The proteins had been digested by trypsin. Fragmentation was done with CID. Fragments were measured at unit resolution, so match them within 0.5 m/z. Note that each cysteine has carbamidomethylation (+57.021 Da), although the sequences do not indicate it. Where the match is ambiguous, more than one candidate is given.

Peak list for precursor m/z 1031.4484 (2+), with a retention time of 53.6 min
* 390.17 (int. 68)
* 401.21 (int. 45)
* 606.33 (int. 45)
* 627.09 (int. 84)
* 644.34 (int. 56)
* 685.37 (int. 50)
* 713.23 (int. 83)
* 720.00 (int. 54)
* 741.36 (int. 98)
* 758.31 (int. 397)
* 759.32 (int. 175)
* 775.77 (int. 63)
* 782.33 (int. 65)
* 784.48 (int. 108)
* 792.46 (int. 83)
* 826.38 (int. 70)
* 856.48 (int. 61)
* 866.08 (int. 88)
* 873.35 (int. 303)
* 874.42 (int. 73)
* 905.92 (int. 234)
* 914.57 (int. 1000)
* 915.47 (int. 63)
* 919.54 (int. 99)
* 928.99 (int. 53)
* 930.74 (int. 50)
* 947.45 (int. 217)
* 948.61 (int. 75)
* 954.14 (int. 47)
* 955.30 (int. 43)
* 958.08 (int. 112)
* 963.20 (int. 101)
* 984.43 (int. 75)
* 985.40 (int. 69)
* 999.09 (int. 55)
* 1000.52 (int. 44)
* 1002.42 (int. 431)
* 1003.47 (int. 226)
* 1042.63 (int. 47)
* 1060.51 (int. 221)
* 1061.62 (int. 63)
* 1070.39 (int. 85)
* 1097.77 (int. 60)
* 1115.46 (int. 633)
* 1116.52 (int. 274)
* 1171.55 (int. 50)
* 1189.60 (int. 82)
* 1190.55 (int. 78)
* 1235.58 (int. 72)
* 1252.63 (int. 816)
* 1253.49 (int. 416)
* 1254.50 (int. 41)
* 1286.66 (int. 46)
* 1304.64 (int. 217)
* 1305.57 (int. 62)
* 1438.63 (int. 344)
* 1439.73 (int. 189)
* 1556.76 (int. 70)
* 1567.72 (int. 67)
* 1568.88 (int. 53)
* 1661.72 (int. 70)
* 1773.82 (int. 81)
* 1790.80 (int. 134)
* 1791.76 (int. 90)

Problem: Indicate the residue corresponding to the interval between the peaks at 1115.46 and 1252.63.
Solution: The separation is 137.17, consistent with histidine (H) at residue mass 137.06.

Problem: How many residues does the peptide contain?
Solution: It has 16 residues.

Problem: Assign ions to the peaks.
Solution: y3 401.21 | y5 644.34 | y6 758.31 | y7 873.35 | y8 1002.42 | y9 1115.46 | y10 1252.63 | y10++ 627.09 | y11 1438.63 | y11++ 720.00 | y12 1567.72 | y12++ 784.48 | y13++ 866.08 | y14++ 914.57 | y15++ 958.08 | b7 947.45 | b8 1060.51 | b9 1189.60 | b10 1304.64 | b13 1661.72 | b14 1790.80 | y6-NH3 741.36 | y7-NH3 856.48 | y8-H2O 984.43 | y10-NH3 1235.58 | b5-H2O 606.33 | b6-H2O 792.46 | b8-H2O 1042.63 | b9-H2O 1171.55 | b10-H2O 1286.66 | b14-NH3 1773.82 | a6 782.33 | a7 919.54 | y6 isotope 759.32 | y7 isotope 874.42 | b7 isotope 948.61 | y8 isotope 1003.47 | b8 isotope 1061.62 | y9 isotope 1116.52 | b9 isotope 1190.55 | y10 isotope 1253.49 | b10 isotope 1305.57 | y11 isotope 1439.73 | y12 isotope 1568.88 | b14 isotope 1791.76

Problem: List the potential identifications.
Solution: {"FSPYEWHLEDNNEEPR": "99%"}

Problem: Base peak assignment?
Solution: Ion: y14++. m/z: 914.57. Corresponds to the last 14 residues (PYEWHLEDNNEEPR), charge 2+.

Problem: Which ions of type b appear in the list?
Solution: b7, b8, b9, b10, b13 and b14.